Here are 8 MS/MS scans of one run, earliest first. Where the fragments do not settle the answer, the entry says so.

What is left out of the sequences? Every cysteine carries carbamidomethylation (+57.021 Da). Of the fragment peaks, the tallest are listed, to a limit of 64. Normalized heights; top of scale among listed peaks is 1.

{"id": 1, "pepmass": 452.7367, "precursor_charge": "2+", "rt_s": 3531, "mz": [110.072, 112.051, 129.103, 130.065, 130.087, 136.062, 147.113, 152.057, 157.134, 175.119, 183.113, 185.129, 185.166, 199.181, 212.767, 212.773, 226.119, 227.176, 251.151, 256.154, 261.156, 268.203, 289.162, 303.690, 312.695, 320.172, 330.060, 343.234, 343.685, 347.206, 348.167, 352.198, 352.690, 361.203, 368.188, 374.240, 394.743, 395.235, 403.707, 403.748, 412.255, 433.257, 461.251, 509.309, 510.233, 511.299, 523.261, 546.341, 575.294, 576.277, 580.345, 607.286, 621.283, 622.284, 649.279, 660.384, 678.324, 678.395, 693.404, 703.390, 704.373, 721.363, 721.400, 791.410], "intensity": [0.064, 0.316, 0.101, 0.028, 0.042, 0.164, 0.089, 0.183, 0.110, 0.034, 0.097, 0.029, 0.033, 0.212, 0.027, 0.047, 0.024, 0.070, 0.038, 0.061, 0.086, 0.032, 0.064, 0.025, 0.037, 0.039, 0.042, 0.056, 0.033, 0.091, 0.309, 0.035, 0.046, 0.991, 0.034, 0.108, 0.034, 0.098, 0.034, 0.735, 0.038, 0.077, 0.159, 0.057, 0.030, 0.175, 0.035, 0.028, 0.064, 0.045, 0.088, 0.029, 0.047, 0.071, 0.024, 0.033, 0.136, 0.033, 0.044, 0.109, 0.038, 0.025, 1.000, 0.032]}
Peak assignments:
y1+ +K 147.11
y2+ +N 261.16
y3+ +I 374.24
y4+ +H 511.30
y4++ 256.15
y5++ +I 312.70
y1-H2O+ 129.10
y1-NH3+ 130.09
y6-H3PO4+ 693.40
y6-H3PO4++ 347.21
b2-H3PO4+ 183.11
b4-H3PO4+ 433.26
b5-H3PO4+ 546.34
b6-H3PO4+ 660.38
p-H3PO4++ 403.75
immonium H 110.07
Likeliest peptide: LS[Phospho]IHINK
How sure: 99%
Calculated mass: 903.4579 Da
Share of listed intensity explained: 26%
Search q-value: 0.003
Organism: Homo sapiens

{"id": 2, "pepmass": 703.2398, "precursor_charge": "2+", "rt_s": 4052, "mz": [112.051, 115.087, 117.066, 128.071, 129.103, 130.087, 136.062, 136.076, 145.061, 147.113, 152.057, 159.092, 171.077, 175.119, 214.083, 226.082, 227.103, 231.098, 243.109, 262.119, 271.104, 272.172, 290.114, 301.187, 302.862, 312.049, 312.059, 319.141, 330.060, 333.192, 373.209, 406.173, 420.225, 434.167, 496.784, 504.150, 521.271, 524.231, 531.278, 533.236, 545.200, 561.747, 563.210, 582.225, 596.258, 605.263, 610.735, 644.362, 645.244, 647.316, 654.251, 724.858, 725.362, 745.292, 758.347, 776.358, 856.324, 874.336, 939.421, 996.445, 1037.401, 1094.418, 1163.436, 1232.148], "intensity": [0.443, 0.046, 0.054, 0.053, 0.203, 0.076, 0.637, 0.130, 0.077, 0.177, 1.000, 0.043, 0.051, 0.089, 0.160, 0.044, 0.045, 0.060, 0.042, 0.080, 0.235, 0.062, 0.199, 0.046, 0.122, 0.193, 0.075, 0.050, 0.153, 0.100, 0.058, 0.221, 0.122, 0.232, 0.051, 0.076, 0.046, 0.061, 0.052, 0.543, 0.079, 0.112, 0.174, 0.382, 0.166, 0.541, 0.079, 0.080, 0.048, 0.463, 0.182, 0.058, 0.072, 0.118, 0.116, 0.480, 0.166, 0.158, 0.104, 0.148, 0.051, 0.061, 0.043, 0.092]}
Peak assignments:
y1+ +K 147.11
y2+ +W 333.19
y3+ +S 420.23
y4+ +T 521.27
y6+ +GS[Phospho] 745.29
y7+ +E 874.34
y8+ +Y 1037.40
y9+ +G 1094.42
b2+ +SG 145.06
b3+ +S[Phospho] 312.06
y1-H2O+ 129.10
y1-NH3+ 130.09
y6-H3PO4+ 647.32
y7-H3PO4+ 776.36
y7-H2O+ 856.32
y8-H3PO4+ 939.42
y9-H3PO4+ 996.45
y10-H3PO4+ 1163.44
y10-H3PO4++ 582.23
y11-H3PO4++ 610.74
b3-H3PO4+ 214.08
b4-H3PO4+ 271.10
b5-H3PO4+ 434.17
b6-H3PO4+ 563.21
a2+ 117.07
p-H3PO4++ 654.25
immonium Y 136.08
immonium W 159.09
Likeliest peptide: SGS[Phospho]GYEGS[Phospho]TSWK
How sure: 95%
Calculated mass: 1404.4636 Da
Share of listed intensity explained: 43%
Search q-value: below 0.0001
Organism: Homo sapiens

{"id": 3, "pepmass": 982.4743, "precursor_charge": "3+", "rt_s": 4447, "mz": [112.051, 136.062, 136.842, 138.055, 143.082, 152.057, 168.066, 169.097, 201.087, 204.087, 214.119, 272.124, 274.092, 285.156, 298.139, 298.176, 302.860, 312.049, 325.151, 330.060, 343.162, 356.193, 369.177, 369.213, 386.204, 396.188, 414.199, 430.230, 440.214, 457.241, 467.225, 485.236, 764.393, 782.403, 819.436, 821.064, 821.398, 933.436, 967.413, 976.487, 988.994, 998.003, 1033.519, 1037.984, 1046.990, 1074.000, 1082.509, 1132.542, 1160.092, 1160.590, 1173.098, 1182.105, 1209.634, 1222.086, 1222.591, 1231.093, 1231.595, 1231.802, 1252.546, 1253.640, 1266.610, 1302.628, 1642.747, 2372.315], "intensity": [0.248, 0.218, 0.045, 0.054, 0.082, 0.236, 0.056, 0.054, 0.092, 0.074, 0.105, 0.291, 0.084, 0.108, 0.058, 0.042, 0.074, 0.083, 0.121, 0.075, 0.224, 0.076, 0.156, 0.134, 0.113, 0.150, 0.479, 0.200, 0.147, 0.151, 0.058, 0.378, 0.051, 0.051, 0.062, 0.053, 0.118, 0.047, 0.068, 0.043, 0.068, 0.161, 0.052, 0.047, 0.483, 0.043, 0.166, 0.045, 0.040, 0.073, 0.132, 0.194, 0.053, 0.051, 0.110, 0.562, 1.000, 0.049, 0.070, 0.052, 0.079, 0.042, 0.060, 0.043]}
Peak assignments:
y4+ 430.23
y9+ 967.41
y12+ +SPT 1252.55
y16+ 1642.75
y21++ 1046.99
y22++ +A 1082.51
y25++ +PTV 1231.09
y26++ +A 1266.61
b2+ +AE 201.09
b3+ +A 272.12
b4+ +A 343.16
b5+ +A 414.20
b6+ +A 485.24
b9+ +PTV 782.40
y13-H3PO4+ 1253.64
y21-H3PO4++ 998.00
y21-H2O++ 1037.98
y22-H3PO4++ 1033.52
y22-NH3++ 1074.00
y25-H3PO4++ 1182.11
y25-H2O++ 1222.09
b4-H2O+ 325.15
b5-H2O+ 396.19
b6-H2O+ 467.23
b9-H2O+ 764.39
a5+ 386.20
a6+ 457.24
AA internal 143.08
AP internal 169.10
AAA internal 214.12
AAAA internal 285.16
PTV internal 298.18
APTV internal 369.21
y25-H2O++ isotope 1222.59
y25++ isotope 1231.60
Likeliest peptide: AEAAAAPTVAPGPAQPGHVSPTPATTS[Phospho]PGEK
How sure: 65%
Lower-ranked matches: AEAAAAPTVAPGPAQPGHVSPTPATT[Phospho]SPGEK, 10%; AEAAAAPTVAPGPAQPGHVSPTPAT[Phospho]TSPGEK, 10%; something unlisted, 15%
Organism: Homo sapiens

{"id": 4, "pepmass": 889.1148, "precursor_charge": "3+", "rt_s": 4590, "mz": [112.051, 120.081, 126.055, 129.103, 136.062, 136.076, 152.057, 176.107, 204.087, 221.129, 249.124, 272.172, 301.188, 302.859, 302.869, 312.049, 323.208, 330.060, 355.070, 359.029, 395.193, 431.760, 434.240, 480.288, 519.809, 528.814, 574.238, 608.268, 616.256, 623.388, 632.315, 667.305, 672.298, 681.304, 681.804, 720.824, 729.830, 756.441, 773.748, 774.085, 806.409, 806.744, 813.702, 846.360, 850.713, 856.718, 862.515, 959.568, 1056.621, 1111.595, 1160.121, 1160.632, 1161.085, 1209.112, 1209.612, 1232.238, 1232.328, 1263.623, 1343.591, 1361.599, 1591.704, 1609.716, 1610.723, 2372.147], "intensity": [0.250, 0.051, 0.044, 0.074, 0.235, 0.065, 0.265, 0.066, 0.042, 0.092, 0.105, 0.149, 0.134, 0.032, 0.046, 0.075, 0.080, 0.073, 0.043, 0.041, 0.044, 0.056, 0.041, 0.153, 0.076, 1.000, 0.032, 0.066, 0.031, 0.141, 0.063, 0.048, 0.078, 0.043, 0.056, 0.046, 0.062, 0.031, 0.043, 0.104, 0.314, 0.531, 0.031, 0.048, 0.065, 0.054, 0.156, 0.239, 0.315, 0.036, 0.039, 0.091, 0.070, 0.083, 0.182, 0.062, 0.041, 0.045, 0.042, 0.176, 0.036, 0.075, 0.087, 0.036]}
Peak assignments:
y3+ +PGK 301.19
y6+ +PPK 623.39
y9+ +PAA 862.52
y9++ 431.76
y10+ +P 959.57
y10++ 480.29
y11+ +P 1056.62
y11++ 528.81
y24++ 1209.11
y24+++ 806.41
b2+ +FT 249.12
b15+ 1609.72
y1-H2O+ 129.10
y23-H3PO4++ 1111.60
y24-H3PO4++ 1160.12
b15-H2O+ 1591.70
a2+ 221.13
PPK internal 323.21
PPAE internal 395.19
PPPAA internal 434.24
immonium F 120.08
y24+++ isotope 806.74
y24-H3PO4++ isotope 1160.63
y24++ isotope 1209.61
b15+ isotope 1610.72
Likeliest peptide: FTPPAESGS[Phospho]PSKETLPPPAAPPKPGK
How sure: 45%
Lower-ranked matches: FTPPAESGSPS[Phospho]KETLPPPAAPPKPGK, 20%; FTPPAES[Phospho]GSPSKETLPPPAAPPKPGK, 10%; FTPPAESGSPSKET[Phospho]LPPPAAPPKPGK, 10%
Organism: Homo sapiens

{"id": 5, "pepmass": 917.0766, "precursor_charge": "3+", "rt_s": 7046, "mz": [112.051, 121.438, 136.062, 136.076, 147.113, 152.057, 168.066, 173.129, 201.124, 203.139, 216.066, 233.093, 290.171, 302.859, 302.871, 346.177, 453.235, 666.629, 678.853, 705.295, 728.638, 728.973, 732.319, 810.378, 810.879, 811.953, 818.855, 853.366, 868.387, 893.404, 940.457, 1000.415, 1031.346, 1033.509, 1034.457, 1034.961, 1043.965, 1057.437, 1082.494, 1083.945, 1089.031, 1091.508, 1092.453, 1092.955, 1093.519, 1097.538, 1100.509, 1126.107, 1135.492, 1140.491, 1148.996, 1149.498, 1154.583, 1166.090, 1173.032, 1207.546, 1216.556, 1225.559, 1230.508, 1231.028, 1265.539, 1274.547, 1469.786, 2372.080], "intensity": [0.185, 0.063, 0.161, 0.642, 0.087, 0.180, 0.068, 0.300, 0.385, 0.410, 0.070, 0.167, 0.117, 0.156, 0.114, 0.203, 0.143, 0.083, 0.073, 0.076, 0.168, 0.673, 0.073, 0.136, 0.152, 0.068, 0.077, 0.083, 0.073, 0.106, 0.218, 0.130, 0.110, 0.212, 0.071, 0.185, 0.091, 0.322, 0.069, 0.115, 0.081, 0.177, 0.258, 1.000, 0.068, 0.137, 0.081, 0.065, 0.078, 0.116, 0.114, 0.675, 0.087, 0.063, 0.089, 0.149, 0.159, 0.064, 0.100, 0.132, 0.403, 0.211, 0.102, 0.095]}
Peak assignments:
y2+ +LA 203.14
y3+ +S 290.17
y4+ +Y 453.24
b20++ 1092.45
b21++ +I 1149.00
b20-NH3++ 1083.95
b21-NH3++ 1140.49
b23-NH3++ 1265.54
immonium Y 136.08
Likeliest peptide: KDKEETEGNESSEATS[Phospho]PVNAIYSLA
How sure: 50%
Lower-ranked matches: KDKEETEGNESSEAT[Phospho]SPVNAIYSLA, 5%; something unlisted, 45%

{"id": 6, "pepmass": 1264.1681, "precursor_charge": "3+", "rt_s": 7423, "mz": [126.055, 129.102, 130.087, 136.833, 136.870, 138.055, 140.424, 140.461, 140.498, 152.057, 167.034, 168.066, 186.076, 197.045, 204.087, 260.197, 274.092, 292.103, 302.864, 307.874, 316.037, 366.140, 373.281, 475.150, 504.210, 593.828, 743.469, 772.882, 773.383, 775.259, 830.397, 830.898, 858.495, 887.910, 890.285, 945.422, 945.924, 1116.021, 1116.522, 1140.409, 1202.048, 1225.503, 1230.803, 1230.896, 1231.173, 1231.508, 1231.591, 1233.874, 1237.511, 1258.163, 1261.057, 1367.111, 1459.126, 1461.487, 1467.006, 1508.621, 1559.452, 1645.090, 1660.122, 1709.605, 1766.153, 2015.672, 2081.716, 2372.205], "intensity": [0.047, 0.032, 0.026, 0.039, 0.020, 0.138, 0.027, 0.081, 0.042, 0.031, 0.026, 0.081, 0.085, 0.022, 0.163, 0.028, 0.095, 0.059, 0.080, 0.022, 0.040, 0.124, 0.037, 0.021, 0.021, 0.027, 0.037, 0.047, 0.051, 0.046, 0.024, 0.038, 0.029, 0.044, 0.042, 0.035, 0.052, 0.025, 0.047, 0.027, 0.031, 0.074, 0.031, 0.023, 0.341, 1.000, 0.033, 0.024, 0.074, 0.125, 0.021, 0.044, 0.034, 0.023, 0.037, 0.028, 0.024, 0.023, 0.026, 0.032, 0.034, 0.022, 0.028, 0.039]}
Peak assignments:
y2+ +IK 260.20
y3+ +L 373.28
y6+ +QLE 743.47
y7+ +D 858.50
y10++ +RGD 593.83
y13++ +NED 772.88
y14++ +D 830.40
y15++ +D 887.91
y16++ +D 945.42
y19++ +LLD 1116.02
y21++ +GD 1202.05
b27++ 1467.01
b30++ +DQL 1645.09
b31++ +E 1709.61
b32++ +L 1766.15
y1-H2O+ 129.10
y1-NH3+ 130.09
y26-NH3++ 1459.13
p-H3PO4+++ 1231.51
p-H2O+++ 1258.16
y13++ isotope 773.38
y14++ isotope 830.90
y16++ isotope 945.92
y19++ isotope 1116.52
Likeliest peptide: MES[Phospho]EGGADDSAEEGDLLDDDDNEDRGDDQLELIK
How sure: 50%
Lower-ranked matches: MESEGGADDS[Phospho]AEEGDLLDDDDNEDRGDDQLELIK, 40%
Organism: Homo sapiens

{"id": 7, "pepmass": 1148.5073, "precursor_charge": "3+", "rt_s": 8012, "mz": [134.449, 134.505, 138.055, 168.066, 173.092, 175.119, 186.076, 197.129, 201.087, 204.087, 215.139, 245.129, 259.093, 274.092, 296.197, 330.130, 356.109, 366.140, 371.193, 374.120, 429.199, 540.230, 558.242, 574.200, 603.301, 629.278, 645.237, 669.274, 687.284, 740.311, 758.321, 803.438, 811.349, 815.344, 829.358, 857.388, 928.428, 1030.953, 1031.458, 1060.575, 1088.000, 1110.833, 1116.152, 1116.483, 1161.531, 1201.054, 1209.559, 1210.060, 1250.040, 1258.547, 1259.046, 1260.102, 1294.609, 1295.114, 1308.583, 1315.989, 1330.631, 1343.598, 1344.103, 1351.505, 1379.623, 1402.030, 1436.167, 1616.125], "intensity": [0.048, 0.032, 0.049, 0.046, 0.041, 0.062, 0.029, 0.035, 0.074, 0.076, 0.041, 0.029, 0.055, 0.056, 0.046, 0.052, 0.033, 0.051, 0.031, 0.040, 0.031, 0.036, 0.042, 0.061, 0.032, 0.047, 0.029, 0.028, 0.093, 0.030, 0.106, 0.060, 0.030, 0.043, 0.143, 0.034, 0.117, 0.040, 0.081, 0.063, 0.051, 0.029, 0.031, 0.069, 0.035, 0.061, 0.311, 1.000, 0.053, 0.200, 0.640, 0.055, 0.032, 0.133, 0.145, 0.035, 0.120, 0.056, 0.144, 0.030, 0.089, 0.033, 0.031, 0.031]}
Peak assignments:
y1+ +R 175.12
y8+ 803.44
y10+ +EK 1060.58
y22++ 1258.55
y24++ +AV 1343.60
b2+ +AE 201.09
b3+ +E 330.13
b5+ +ED 574.20
b6+ +L 687.28
b7+ +A 758.32
b8+ +A 829.36
b9+ +V 928.43
y19-H3PO4++ 1030.95
y22-H3PO4++ 1209.56
y22-NH3++ 1250.04
y24-H3PO4++ 1294.61
b6-H2O+ 669.27
b7-H2O+ 740.31
b8-H2O+ 811.35
a2+ 173.09
EED-H2O internal 356.11
DLAA internal 371.19
EED internal 374.12
EDLA internal 429.20
y19-H3PO4++ isotope 1031.46
y24++ isotope 1344.10
Likeliest peptide: AEEEDLAAVPFLAS[Phospho]DNEEEEDEKGNSGSLIR
How sure: 90%
Calculated mass: 3442.4937 Da
Share of listed intensity explained: 37%
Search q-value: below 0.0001
Organism: Homo sapiens

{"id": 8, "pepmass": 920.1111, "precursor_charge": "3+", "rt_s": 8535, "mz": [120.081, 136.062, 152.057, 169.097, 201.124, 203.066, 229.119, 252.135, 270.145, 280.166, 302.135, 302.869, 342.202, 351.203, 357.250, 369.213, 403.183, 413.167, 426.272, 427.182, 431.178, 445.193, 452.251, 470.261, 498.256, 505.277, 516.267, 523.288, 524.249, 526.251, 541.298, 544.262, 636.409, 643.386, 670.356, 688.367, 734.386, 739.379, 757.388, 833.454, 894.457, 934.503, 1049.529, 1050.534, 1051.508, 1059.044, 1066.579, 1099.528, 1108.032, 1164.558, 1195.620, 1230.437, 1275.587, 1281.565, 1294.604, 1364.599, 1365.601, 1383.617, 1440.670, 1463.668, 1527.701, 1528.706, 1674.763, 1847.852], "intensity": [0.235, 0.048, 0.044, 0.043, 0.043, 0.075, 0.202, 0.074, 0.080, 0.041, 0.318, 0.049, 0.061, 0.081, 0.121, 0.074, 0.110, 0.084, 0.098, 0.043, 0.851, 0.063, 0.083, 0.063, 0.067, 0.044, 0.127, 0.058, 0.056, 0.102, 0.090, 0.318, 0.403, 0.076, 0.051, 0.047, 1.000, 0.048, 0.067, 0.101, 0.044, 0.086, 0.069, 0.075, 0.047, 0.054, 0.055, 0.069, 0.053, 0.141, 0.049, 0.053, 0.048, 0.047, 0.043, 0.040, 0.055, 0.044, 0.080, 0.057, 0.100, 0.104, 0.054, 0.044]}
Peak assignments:
y3+ +PLK 357.25
y4+ +S[Phospho] 524.25
y6+ +PL 734.39
y7+ +V 833.45
y8+ +T 934.50
y9+ +D 1049.53
y10+ +D 1164.56
y12+ +FE 1440.67
y13+ +S 1527.70
y14+ +F 1674.76
y20++ 1108.03
b2+ +SD 203.07
b3+ +V 302.14
b4+ +E 431.18
b5+ +I 544.26
y4-H3PO4+ 426.27
y6-H3PO4+ 636.41
y9-H2O++ 516.27
y10-H3PO4+ 1066.58
y11-H3PO4+ 1195.62
y11-H2O+ 1275.59
y20-H3PO4++ 1059.04
y20-NH3++ 1099.53
b4-H2O+ 413.17
b5-H2O+ 526.25
b9-H2O+ 894.46
a4+ 403.18
PA internal 169.10
TV internal 201.12
VE internal 229.12
PAT-H2O internal 252.14
PAT internal 270.15
VEI internal 342.20
PATV internal 369.21
PATVT internal 470.26
PATVTA internal 541.30
immonium F 120.08
y9+ isotope 1050.53
y13+ isotope 1528.71
Likeliest peptide: SDVEIPATVTAFSFEDDTVPLS[Phospho]PLK
How sure: 99%
Calculated mass: 2757.3038 Da
Share of listed intensity explained: 81%
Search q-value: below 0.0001
Organism: Homo sapiens

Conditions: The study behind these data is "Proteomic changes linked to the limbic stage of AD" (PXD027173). The biological source of the sample is Homo sapiens. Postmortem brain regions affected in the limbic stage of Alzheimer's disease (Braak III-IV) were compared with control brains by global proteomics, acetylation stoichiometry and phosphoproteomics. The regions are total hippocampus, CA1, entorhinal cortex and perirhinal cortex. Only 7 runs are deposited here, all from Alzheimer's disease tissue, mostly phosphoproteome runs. Sample details: material: brain tissue, entorhinal cortex; clinical group: Alzheimer's disease (Braak stage III-IV); extract: Fe(III)-IMAC phosphopeptide enrichment. Enzyme: trypsin. Spectra from Q Exactive HF, fragmentation method HCD.